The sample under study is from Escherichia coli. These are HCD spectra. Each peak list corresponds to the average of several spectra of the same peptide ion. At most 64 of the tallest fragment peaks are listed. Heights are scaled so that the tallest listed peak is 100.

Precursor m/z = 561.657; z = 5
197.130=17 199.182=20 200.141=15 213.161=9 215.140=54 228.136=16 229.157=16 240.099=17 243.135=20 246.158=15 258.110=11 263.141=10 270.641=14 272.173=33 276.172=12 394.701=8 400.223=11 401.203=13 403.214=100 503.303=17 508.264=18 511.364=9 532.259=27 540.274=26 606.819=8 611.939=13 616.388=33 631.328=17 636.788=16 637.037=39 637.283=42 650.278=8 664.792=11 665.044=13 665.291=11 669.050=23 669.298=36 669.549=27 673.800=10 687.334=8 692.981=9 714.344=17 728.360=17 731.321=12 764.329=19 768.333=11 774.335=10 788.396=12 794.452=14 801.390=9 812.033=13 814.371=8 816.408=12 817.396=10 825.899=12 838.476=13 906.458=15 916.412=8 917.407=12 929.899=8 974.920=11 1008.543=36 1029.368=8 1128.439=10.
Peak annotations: 403.21 -> y3, 540.27 -> y4, 270.64 -> y4 2+, 801.39 -> y6, 916.41 -> y7, 917.41 -> y13 2+, 611.94 -> y13 3+, 974.92 -> y14 2+, 650.28 -> y14 3+, 692.98 -> y15 3+, 731.32 -> y16 3+, 774.34 -> y17 3+, 812.03 -> y18 3+, 243.14 -> b2, 215.14 -> a2
Best match: IEQLEDKDWEREWMDNFHPMR
Match confidence: 0.99
Close rivals: none
Elemental formula: C123H178N34O38S2; Matched intensity: 28%; Bonds covered: 11 of 20